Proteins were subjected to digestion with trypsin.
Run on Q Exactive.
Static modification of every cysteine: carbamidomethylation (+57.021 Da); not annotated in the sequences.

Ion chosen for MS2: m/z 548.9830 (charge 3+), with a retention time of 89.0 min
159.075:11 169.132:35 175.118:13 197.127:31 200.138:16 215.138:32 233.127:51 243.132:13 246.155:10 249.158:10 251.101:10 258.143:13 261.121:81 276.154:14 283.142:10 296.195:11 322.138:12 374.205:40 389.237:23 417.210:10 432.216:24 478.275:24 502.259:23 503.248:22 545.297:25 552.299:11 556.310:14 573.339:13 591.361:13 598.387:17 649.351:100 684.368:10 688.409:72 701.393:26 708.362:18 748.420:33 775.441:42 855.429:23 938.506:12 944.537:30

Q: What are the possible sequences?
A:
1. AKPYIQPVVPYIEK | 0.99

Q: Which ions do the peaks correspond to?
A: b2 = 200.138; y2-H2O = 258.143; y2 = 276.154; PVV internal = 296.195; PYI internal = 374.205; y3 = 389.237; PYIQ internal = 502.259; PYIE internal = 503.248; y4 = 552.299; b5-NH3 = 556.310; b5 = 573.339; y5 = 649.351; b6-NH3 = 684.368; b6 = 701.393; y6 = 748.420; y8 = 944.537

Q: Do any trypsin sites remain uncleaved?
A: Count: 0.